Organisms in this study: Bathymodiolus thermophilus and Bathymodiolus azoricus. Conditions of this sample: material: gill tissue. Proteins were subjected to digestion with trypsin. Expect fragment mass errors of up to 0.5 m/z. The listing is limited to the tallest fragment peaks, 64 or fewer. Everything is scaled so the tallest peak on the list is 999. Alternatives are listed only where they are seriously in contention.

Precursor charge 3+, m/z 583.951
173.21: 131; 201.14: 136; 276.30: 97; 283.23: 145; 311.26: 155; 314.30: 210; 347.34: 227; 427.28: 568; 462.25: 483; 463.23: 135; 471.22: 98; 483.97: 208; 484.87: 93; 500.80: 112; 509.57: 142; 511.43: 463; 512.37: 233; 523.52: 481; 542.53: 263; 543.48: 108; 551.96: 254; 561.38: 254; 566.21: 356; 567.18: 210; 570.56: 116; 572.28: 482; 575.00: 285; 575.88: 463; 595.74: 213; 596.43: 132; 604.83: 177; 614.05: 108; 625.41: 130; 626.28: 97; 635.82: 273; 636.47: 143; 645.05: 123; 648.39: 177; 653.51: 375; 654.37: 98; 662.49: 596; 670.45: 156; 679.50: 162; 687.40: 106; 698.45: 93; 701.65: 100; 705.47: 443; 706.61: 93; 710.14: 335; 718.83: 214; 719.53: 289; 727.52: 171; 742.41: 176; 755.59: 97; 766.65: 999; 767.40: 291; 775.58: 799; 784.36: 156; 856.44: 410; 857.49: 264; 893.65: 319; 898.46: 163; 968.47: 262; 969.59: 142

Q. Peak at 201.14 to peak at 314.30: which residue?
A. The spacing comes out at 113.16. That corresponds to leucine or isoleucine (L/I), residue mass 113.08.

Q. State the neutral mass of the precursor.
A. The m/z less the proton mass (1.00728), all multiplied by 3, is 1748.831 Da.

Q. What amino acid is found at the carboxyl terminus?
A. Residue: arginine (R).

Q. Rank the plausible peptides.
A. SILIDGQGNFGSVDGDR [near certain, 99%]

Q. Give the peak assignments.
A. y15^2 (775.58), y13^2 (662.49), y4 (462.25), b10^2 (523.52), y7 (705.47), b5 (542.53), b11^2 (551.96), y5 (561.38), y3 (347.34), y14^2 (718.83), b3 (314.30), y9^2 (483.97), y12^2 (604.83), y6 (648.39), b7 (727.52), b9 (898.46), b8 (784.36), b2 (201.14), y4 iso1 (463.23), a2 (173.21), b13^2 (645.05), b5 iso1 (543.48), y7-H2O (687.40), y7 iso1 (706.61)

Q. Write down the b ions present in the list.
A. b2, b3, b5, b7, b8, b9, b10, b11 and b13.

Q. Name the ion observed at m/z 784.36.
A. The signal at m/z 784.36 is annotated b8: the first 8 residues (SILIDGQG), charge 1+.

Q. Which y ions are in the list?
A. y3, y4, y5, y6, y7, y9, y12, y13, y14 and y15.

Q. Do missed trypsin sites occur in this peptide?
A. No missed cleavages.